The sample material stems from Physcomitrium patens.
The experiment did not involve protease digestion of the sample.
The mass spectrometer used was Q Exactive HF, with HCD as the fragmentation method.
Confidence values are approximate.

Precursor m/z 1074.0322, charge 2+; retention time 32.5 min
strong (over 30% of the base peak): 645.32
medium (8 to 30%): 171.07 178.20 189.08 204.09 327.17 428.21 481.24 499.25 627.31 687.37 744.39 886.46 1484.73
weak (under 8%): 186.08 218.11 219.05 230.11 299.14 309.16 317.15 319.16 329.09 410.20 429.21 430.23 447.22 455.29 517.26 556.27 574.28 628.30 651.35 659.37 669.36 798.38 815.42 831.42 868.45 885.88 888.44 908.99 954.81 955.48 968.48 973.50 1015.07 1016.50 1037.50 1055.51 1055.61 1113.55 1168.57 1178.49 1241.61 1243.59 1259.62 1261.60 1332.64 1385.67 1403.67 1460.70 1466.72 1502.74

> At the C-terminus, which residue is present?
The residue is glutamine (Q).

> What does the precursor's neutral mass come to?
2146.050 Da, the result of (m/z minus 1.00728) times 2.

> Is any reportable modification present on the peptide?
No, none to report.

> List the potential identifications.
STQISGIQASGTQGSVPTQTAQ - 99%

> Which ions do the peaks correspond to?
y2 218.11, int(TQ) 230.11, b3-H2O 299.14, int(PTQ-H2O) 309.16, b3 317.15, y3 319.16, int(PTQ) 327.17, int(PTQT) 428.21, y4-H2O 429.21, b4 430.23, y4 447.22, b5-H2O 499.25, b5 517.26, b6-H2O 556.27, b6 574.28, y6-H2O 627.31, y6-NH3 628.30, y6 645.32, a7 659.37, b7-H2O 669.36, b7 687.37, y7 744.39, b8 815.42, y8 831.42, b9-H2O 868.45, b9 886.46, y9 888.44, b10-H2O 955.48, b10 973.50, y10 1016.50, b12-H2O 1113.55, b13-H2O 1241.61, y13-H2O 1243.59, b13 1259.62, y13 1261.60, y14 1332.64, b15-H2O 1385.67, b15 1403.67, y15 1460.70, b16-H2O 1484.73, b16 1502.74